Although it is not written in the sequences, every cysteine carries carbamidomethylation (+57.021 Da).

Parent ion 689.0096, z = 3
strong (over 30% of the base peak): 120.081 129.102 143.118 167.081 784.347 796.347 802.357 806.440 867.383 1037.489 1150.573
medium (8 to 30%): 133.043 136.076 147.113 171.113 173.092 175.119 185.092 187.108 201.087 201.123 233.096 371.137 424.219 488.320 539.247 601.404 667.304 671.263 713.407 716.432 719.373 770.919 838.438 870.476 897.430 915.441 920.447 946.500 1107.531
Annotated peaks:
147.11: y1
424.22: y3
539.25: y4
667.30: y5
796.35: y6
867.38: y7
1037.49: y9
1150.57: y10
201.09: b2
802.36: b8
915.44: b9
129.10: y1-H2O
671.26: b7-H2O
784.35: b8-H2O
897.43: b9-H2O
173.09: a2
143.12: internal IG-CO
171.11: internal IG
136.08: immonium Y
Plausible peptides: {"EATSGENLLIGIAEQDNYK": "high"}
Formula: C88H141N23O34 | Theoretical neutral mass: 2064.0011 Da | Explained intensity: 57% | Bond coverage: 10 of 18 | Cleavage: one end was not made by the enzyme

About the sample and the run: Enzymatic digestion was performed using trypsin. Note that the data were acquired on Orbitrap Exploris 480 with HCD fragmentation.